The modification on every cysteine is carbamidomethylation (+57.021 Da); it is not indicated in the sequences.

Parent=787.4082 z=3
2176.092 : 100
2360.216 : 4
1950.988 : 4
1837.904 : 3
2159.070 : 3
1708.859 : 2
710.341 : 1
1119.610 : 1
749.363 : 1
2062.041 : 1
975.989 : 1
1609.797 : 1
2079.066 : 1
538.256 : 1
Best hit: AIPQLEVIRPADAFETAEAYR
Confidence: highly likely, 90%
Alternatives: -
Modified residues: none; Molecular formula: C106H166N28O33; Precursor error: -6.1 ppm; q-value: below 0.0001; Neutral mass: 2359.203 Da; Residues whose order the peaks leave open: A1-I2, I8-E15, T16-A17, E18-R21
Peak annotations: y19 = 2176.092, precursor = 2360.216, y17 = 1950.988, y16 = 1837.904, y19-NH3 = 2159.070, y15 = 1708.859, y6 = 710.341, y18-NH3 = 2062.041, y17(2+) = 975.989, y14 = 1609.797, y18 = 2079.066, y4 = 538.256

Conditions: Proteins were proteolysed with trypsin.